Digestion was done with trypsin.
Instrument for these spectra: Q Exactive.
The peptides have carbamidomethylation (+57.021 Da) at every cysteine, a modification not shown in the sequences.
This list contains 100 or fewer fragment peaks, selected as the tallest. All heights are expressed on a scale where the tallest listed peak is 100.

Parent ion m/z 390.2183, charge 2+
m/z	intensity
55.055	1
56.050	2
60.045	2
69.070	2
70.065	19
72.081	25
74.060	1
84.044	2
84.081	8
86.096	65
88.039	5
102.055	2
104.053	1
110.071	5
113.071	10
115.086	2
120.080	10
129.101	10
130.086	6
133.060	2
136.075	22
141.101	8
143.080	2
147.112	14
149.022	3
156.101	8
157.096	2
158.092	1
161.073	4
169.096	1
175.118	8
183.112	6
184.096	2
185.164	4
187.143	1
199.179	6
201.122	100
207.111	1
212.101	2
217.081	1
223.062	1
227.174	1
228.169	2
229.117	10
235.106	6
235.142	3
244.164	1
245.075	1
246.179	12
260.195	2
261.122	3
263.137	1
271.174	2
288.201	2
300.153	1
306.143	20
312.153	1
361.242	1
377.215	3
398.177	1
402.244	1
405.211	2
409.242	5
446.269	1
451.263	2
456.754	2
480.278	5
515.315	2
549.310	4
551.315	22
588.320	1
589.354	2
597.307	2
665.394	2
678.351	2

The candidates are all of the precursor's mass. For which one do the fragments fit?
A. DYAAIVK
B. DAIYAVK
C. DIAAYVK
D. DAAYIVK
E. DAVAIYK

Best fit: C
Match counts for b and y ions: 2 for A, 4 for B, 7 for C, 2 for D and 1 for E.

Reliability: 0.95
Annotated peaks:
147.11 → y1
246.18 → y2
409.24 → y3
480.28 → y4
551.32 → y5
229.12 → b2
300.15 → b3
129.10 → y1-H2O
130.09 → y1-NH3
228.17 → y2-H2O
88.04 → a1
201.12 → a2
115.09 → AA-CO internal
143.08 → AA internal
207.11 → AY-CO internal
235.11 → AY internal
235.14 → YV-CO internal
263.14 → YV internal
306.14 → AAY internal
405.21 → AAYV internal
72.08 → immonium V
84.08 → immonium K-NH3
86.10 → immonium L/I
136.08 → immonium Y